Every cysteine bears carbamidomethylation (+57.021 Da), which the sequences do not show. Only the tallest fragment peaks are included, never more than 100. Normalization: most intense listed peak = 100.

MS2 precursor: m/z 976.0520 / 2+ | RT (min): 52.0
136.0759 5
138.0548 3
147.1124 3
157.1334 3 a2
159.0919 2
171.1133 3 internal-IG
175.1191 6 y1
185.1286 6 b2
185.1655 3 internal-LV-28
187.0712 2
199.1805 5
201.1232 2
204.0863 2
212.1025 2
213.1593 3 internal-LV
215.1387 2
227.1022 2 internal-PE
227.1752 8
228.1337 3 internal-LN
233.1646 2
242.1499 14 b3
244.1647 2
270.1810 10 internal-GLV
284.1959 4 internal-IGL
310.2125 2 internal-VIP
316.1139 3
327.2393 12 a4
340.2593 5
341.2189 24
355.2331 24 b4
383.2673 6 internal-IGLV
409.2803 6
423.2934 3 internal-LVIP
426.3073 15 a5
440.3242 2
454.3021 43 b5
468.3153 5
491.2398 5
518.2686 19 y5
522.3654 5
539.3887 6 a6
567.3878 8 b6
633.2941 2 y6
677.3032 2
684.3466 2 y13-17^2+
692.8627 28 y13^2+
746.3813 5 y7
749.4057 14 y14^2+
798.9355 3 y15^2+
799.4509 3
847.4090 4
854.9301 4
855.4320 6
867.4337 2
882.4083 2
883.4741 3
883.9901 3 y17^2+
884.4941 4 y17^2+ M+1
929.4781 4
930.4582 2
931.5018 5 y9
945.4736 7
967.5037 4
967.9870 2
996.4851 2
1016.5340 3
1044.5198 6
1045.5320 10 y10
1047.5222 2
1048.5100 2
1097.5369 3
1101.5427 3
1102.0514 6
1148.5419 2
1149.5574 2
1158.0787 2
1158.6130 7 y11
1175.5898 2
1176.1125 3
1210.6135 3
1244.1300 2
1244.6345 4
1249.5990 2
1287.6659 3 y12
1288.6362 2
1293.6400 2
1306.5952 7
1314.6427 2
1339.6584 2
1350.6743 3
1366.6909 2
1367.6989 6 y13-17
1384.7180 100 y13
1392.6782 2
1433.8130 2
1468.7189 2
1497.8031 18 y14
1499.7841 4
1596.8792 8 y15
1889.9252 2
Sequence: AIGLVIPELNGKLDGSAQR
Estimated confidence: 99%
Runners-up: none in contention
Mods: none | Molecular formula: C85H147N25O27 | Precursor mass error: -0.2 ppm | Intensity explained: 65% | Cleavages seen: 13 of 18 | Order not fixed by the main ion series: A1-I2, G11-K12, G15-Q18

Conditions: The protease here was trypsin.